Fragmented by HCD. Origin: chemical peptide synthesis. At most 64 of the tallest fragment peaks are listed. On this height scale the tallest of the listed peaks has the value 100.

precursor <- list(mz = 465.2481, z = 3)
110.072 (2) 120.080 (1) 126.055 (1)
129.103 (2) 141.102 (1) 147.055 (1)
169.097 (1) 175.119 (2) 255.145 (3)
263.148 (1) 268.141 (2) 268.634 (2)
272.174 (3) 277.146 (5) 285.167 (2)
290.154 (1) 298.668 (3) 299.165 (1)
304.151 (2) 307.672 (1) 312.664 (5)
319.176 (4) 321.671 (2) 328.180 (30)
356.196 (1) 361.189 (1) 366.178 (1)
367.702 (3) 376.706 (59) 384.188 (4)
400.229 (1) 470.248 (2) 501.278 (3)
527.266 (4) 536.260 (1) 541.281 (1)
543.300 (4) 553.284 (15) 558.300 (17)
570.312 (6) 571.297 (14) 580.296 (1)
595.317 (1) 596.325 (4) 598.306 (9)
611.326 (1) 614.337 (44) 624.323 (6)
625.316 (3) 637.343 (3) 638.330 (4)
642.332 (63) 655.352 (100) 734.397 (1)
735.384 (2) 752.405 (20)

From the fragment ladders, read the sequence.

Precursor record: m/z 465.2481 | charge 3+ | neutral mass 1392.722 Da.

The y-ion series, read from the C-terminus, with a start of 19.018 (water plus a proton):
y1 175.119: +156.101 = R
y2 272.174: +97.055 = P
y3 400.229: +128.055 = Q
y4 501.278: +101.049 = T
y5 558.300: +57.022 = G
y6 655.352: +97.052 = P
y7 752.405: +97.053 = P
From: last y ion; to: whole peptide (MH+); difference: 641.32 = an unassigned stretch

b ladder, read from the N-terminal end, beginning with a proton (1.007):
b2 285.167: +284.160 = maybe Q + R; order not shown
b? 470.248: +185.081 = maybe A + N, or G + Q; order not shown
b? 571.297: +101.049 = T
b? 642.332: +71.035 = A

Reading, N- to C-terminus: <gap 284.160><gap 185.081>TAPPGTQPR (unresolved stretches are given as masses).

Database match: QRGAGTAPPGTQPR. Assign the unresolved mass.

- QR: calculated 284.160, observed 284.160
- GAG: calculated 185.080, observed 185.081
Total: 1392.722 Da calculated, 1392.722 Da from the precursor.

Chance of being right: 0.99
Interpreted peaks: int(AP-CO) (141.10), int(AP) (169.10), y1+ (175.12), y2-NH3+ (255.15), b2-NH3+ (268.14), y2+ (272.17), b6-H2O++ (277.15), b2+ (285.17), b7-H2O++ (312.66), y6-H2O++ (319.18), b7++ (321.67), y6++ (328.18), b8-H2O++ (361.19), y7-H2O++ (367.70), y7++ (376.71), int(PGTQ) (384.19), y3+ (400.23), b5+ (470.25), y4+ (501.28), a6+ (543.30), b6-H2O+ (553.28), y5+ (558.30), b6+ (571.30), a7+ (614.34), b7-H2O+ (624.32), y6-H2O+ (637.34), y6-NH3+ (638.33), b7+ (642.33), y6+ (655.35), y7-H2O+ (734.40), y7-NH3+ (735.38), y7+ (752.41)